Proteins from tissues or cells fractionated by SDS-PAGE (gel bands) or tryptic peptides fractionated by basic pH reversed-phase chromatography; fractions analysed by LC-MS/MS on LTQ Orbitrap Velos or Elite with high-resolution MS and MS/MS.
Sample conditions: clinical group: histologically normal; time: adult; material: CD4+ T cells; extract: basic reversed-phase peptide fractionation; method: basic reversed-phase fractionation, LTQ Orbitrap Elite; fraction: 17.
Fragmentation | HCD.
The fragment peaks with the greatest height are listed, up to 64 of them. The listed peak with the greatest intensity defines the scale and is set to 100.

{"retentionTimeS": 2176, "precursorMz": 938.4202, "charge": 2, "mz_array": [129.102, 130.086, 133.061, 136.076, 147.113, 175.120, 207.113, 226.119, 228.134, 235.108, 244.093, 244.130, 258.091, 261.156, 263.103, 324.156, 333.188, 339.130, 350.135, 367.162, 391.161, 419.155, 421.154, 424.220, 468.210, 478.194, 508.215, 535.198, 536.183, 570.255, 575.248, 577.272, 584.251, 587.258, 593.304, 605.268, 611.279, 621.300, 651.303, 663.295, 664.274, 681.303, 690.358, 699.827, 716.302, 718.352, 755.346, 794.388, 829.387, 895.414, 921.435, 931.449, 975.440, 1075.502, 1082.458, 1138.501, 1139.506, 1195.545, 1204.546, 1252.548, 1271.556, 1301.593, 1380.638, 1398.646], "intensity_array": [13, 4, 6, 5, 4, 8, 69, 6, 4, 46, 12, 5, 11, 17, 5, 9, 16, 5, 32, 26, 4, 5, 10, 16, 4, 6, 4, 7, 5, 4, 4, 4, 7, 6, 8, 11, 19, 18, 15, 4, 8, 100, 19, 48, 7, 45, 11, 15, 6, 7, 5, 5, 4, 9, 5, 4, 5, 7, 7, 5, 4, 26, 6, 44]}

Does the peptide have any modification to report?
Yes, as follows: carbamidomethylation on C13.

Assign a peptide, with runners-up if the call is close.
SFDQPPEGSHLPC(+57.02)YNK (near certain)

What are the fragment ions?
- y1, 147.11
- y2, 261.16
- y3, 424.22
- y4, 584.25
- y5, 681.30
- y6, 794.39
- y7, 931.45
- y9, 1075.50
- y10, 1204.55
- y11, 1301.59
- y11++, 651.30
- y12, 1398.65
- y12++, 699.83
- b2, 235.11
- b3, 350.14
- b4, 478.19
- b5, 575.25
- b10, 1082.46
- b11, 1195.55
- y1-H2O, 129.10
- y1-NH3, 130.09
- y2-NH3, 244.13
- y5-NH3, 664.27
- y12-H2O, 1380.64
- y13-NH3++, 755.35
- a2, 207.11
- int(QP), 226.12
- int(DQ), 244.09
- int(PC(+57.02)), 258.09
- int(FD), 263.10
- int(PPE), 324.16
- int(FDQ), 391.16
- int(PC(+57.02)Y), 421.15
- int(PPEGS), 468.21
- int(PEGSH), 508.22
- int(PC(+57.02)YN), 535.20
- int(PPEGSH), 605.27
- int(PEGSHL), 621.30
- Imm-Y, 136.08